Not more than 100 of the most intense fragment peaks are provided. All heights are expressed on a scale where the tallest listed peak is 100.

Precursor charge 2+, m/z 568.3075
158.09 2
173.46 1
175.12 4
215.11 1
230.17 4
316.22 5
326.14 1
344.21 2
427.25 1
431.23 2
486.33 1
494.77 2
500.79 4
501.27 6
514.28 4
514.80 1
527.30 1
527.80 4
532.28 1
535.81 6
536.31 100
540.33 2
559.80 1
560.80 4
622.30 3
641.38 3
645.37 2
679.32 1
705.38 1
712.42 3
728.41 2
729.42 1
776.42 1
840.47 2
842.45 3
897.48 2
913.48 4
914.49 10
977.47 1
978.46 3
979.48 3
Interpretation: [TMT6plex]-NM[Oxidation]LTAQGR
Confidence in the match: 45%
Alternative assignments: [TMT6plex]-NM[Oxidation]ITAQGR, probability 45%
Measured neutral mass: 1134.600 Da
Matched peaks for the leading candidate:
536.31,prec-CH4SO(2+)
316.22,a1
514.28,y5-H2O
230.17,tag ion
175.12,y1
712.42,b5-CH4SO
641.38,b4-CH4SO
728.41,y7-CH4SO
344.21,b1
158.09,y1-NH3
840.47,b6-CH4SO
645.37,y6
540.33,b3-CH4SO
532.28,y5
215.11,y2-NH3
427.25,b2-CH4SO
776.42,b5
705.38,b4
559.80,prec-NH3(2+)

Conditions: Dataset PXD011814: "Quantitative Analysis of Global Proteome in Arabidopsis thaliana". organism=Arabidopsis thaliana. Experimental condition: material: seedling. Enzyme: trypsin. Run on Q Exactive, fragmented with HCD.